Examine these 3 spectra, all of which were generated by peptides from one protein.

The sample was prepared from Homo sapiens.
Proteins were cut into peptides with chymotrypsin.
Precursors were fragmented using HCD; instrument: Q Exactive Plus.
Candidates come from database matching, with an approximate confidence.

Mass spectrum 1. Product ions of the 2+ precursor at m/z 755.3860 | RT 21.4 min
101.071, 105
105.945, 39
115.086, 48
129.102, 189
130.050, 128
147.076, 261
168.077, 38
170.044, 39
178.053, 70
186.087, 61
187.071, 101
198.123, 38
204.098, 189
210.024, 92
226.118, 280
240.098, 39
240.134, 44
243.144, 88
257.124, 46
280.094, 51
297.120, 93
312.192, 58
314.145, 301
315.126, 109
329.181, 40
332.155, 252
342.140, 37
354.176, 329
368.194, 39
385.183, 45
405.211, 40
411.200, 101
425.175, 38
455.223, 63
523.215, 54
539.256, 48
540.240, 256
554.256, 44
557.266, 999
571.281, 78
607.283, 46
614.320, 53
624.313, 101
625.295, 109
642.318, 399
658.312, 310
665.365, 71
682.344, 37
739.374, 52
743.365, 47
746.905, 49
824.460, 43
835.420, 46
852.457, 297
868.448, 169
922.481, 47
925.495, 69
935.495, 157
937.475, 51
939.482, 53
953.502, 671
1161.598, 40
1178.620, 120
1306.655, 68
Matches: {"KEQGQAPITPQQGQ": "99%"}
Labelled peaks:
mz,ion
101.07,Imm-Q
130.05,y1-NH3
147.08,y1
186.09,y2-H2O
187.07,y2-NH3
198.12,int PQ-CO
204.10,y2
226.12,int PQ
240.13,b2-H2O
257.12,int QQ
312.19,int PIT
314.15,y3-H2O
315.13,y3-NH3
332.16,y3
354.18,int PQQ
368.19,b3-H2O
385.18,int QGQA
411.20,int PQQG
455.22,int TPQQ
540.24,y5-NH3
554.26,b5-NH3
557.27,y5
571.28,b5
614.32,a6
624.31,b6-H2O
625.30,b6-NH3
642.32,b6
658.31,y6
682.34,b13^2+
739.37,b7
824.46,a8
835.42,b8-NH3
852.46,b8
868.45,y8
935.50,b9-H2O
939.48,y9
953.50,b9
1161.60,b11-NH3
1178.62,b11
1306.66,b12

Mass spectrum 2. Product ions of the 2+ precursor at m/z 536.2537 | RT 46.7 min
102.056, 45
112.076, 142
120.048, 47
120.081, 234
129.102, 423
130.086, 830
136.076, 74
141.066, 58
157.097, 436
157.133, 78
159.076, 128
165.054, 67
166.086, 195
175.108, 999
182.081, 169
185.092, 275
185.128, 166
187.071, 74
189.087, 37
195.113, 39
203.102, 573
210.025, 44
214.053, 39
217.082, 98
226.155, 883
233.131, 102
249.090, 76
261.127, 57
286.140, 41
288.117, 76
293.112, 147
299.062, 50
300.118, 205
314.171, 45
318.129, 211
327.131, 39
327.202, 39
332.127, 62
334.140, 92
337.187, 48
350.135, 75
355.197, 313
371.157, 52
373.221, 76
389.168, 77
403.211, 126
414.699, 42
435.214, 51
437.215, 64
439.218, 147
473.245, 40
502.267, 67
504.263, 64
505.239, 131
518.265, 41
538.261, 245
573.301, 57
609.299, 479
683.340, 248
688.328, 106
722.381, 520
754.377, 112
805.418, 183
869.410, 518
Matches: {"TTN[Deamidated]AFPKEY": "99%"}
Labelled peaks:
mz,ion
102.06,Imm-E
120.08,Imm-F
136.08,Imm-Y
175.11,a2
182.08,y1
185.09,b2-H2O
203.10,b2
288.12,int TN[Deamidated]A
293.11,y2-H2O
300.12,b3-H2O
318.13,b3
334.14,int N[Deamidated]AF
337.19,int PKE-H2O
355.20,int PKE
371.16,b4-H2O
373.22,int FPK
389.17,b4
439.22,y3
502.27,int FPKE
518.27,y4-H2O
683.34,y5
754.38,y6
869.41,y7

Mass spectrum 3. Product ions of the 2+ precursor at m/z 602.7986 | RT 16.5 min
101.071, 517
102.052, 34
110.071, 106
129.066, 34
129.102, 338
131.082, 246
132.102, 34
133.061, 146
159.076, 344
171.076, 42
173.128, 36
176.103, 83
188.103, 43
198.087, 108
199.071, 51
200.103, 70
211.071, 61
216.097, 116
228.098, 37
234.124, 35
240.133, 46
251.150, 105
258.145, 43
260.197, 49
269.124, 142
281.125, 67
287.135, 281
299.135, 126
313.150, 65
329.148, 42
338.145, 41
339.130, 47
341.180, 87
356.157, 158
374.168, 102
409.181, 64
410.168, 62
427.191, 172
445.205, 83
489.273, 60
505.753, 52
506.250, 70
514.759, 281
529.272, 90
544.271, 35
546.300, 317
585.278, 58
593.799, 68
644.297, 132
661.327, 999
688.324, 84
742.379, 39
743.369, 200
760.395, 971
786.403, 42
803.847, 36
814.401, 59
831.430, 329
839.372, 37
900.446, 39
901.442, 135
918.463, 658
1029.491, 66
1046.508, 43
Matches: {"SAQSAVDGRTVN": "99%"}
Labelled peaks:
mz,ion
101.07,Imm-Q
131.08,a2
133.06,y1
159.08,b2
188.10,int QS-CO
198.09,int QS-H2O
200.10,int AQ
216.10,int QS
240.13,int SAV-H2O
258.15,int SAV
269.12,b3-H2O
287.14,b3
356.16,b4-H2O
374.17,b4
427.19,b5-H2O
445.21,b5
489.27,y4
514.76,y10-H2O^2+
529.27,y5-NH3
544.27,b6
546.30,y5
593.80,precursor-H2O^2+
644.30,y6-NH3
661.33,y6
742.38,y7-H2O
743.37,y7-NH3
760.40,y7
814.40,y8-NH3
831.43,y8
900.45,y9-H2O
901.44,y9-NH3
918.46,y9
1029.49,y10-NH3

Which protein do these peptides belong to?
Rho-related GTP-binding protein RhoG (RHOG, P84095).

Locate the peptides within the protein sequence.
TTNAFPKEY (24-32), SAQSAVDGRTVN (41-52), KEQGQAPITPQQGQ (130-143).

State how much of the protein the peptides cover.
35 of 191 residues covered (18%).